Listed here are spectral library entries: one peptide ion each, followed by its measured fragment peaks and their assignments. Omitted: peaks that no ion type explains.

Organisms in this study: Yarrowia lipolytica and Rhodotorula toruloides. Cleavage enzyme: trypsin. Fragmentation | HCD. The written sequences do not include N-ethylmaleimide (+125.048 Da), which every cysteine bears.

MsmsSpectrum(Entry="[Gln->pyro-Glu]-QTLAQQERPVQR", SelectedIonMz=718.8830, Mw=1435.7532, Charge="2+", peaks={175.1185: (84, "y1"), 308.1643: (27, "b3-H2O"), 326.1687: (35, "b3"), 397.2073: (32, "b4"), 499.3000: (100, "y4"), 655.4008: (49, "y5"), 709.8781: (45, "precursor-H2O++"), 710.3693: (75, "precursor-NH3++"), 767.4187: (34, "y6-NH3"), 895.4731: (96, "y7-NH3"), 938.4631: (72, "b8"), 1023.5324: (67, "y8-NH3"), 1134.5781: (30, "b10"), 1262.6461: (96, "b11")})
Certainty: confident, 99%

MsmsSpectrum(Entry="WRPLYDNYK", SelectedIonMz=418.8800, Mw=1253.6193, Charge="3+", peaks={129.1013: (20, "y1-H2O"), 130.0853: (14, "y1-NH3"), 136.0746: (99, "immonium Y"), 147.1117: (22, "y1"), 159.0907: (22, "immonium W"), 163.5832: (6, "b2-NH3++"), 183.1481: (10, "internal PL-CO"), 211.1428: (4, "internal PL"), 212.1126: (4, "b3-NH3++"), 230.0760: (13, "internal DN"), 254.1603: (4, "internal RP"), 279.0964: (5, "internal YD"), 310.1752: (22, "y2"), 326.1599: (30, "b2-NH3"), 343.1869: (23, "b2"), 351.6581: (4, "y5++"), 367.2444: (4, "internal RPL"), 393.1400: (9, "internal YDN"), 407.1928: (7, "y3-NH3"), 413.2042: (40, "precursor-NH3+++"), 423.2136: (6, "b3-NH3"), 424.2181: (25, "y3"), 440.2403: (4, "b3"), 456.7261: (10, "y7++"), 489.2331: (3, "internal PLYD"), 522.2188: (7, "y4-NH3"), 525.3289: (21, "a4"), 525.7718: (6, "y8-H2O++"), 526.2653: (8, "y8-NH3++"), 530.3088: (4, "internal RPLY"), 534.7767: (100, "y8++"), 536.2985: (5, "b4-NH3"), 539.2454: (50, "y4"), 553.3237: (52, "b4"), 702.3086: (42, "y5"), 716.3853: (3, "b5"), 814.3850: (8, "b6-NH3"), 815.3917: (17, "y6"), 831.4120: (4, "b6"), 912.4443: (7, "y7"), 928.4295: (6, "b7-NH3")})
Certainty: confident, 99%

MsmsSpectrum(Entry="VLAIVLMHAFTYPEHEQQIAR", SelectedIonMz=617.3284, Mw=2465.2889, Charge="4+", peaks={110.0704: (6, "immonium H"), 120.0795: (8, "immonium F"), 136.0748: (5, "immonium Y"), 157.1323: (7, "internal LA-CO"), 175.1189: (3, "y1"), 185.1275: (5, "internal LA"), 185.1635: (39, "a2"), 213.1584: (22, "b2"), 284.1956: (10, "b3"), 369.2860: (3, "a4"), 397.2816: (5, "b4"), 441.2304: (4, "y7++"), 554.2801: (12, "y9++"), 576.2820: (4, "y14+++"), 615.3599: (3, "y5"), 619.9640: (4, "y15+++"), 635.8101: (3, "y10++"), 657.6548: (8, "y16+++"), 690.6793: (33, "y17+++"), 728.3730: (20, "y18+++"), 744.4045: (5, "y6"), 752.0519: (100, "y19+++"), 759.8679: (10, "y12++"), 789.7483: (19, "y20+++"), 795.3899: (11, "y13++"), 863.9190: (23, "y14++"), 929.4388: (18, "y15++"), 985.9780: (12, "y16++"), 1035.5215: (9, "y17++"), 1107.5549: (11, "y9")})
Certainty: confident, 99%

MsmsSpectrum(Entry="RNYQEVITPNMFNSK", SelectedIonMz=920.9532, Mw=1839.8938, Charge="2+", peaks={120.0795: (5, "immonium F"), 129.1007: (6, "y1-H2O"), 130.0850: (4, "y1-NH3"), 147.1112: (8, "y1"), 212.1014: (12, "internal PN"), 216.1329: (3, "y2-H2O"), 234.1432: (23, "y2"), 313.1490: (4, "internal TPN"), 330.1756: (2, "y3-H2O"), 331.1595: (8, "y3-NH3"), 343.1422: (6, "internal PNM"), 348.1866: (27, "y3"), 434.2135: (2, "b3"), 452.2374: (2, "b7++"), 478.2274: (5, "y4-NH3"), 490.2112: (3, "internal PNMF"), 495.2553: (21, "y4"), 502.7606: (6, "b8++"), 562.2729: (5, "b4"), 604.2524: (6, "internal PNMFN"), 608.3055: (5, "b10++"), 626.2958: (9, "y5"), 663.3182: (3, "a5"), 673.8288: (7, "b11++"), 691.3116: (19, "b5"), 740.3362: (3, "y6"), 747.3619: (2, "b12++"), 762.3856: (4, "a6"), 790.3848: (20, "b6"), 819.3836: (4, "y7-H2O"), 820.3641: (12, "y7-NH3"), 837.3923: (64, "y7"), 847.9025: (5, "b14++"), 875.4725: (17, "a7"), 886.4365: (3, "b7-NH3"), 903.4659: (73, "b7"), 911.9481: (29, "precursor-H2O++"), 912.4409: (70, "precursor-NH3++"), 938.4397: (33, "y8"), 976.5200: (14, "a8"), 986.5043: (14, "b8-H2O"), 987.4907: (5, "b8-NH3"), 1004.5158: (100, "b8"), 1051.5223: (10, "y9"), 1150.5929: (8, "y10"), 1187.6195: (4, "a10"), 1215.6106: (28, "b10"), 1279.6381: (3, "y11"), 1318.6565: (14, "a11"), 1346.6525: (32, "b11"), 1465.7251: (14, "a12"), 1493.7203: (28, "b12"), 1579.7721: (3, "a13"), 1607.7662: (20, "b13"), 1694.7986: (6, "b14")})
Certainty: confident, 99%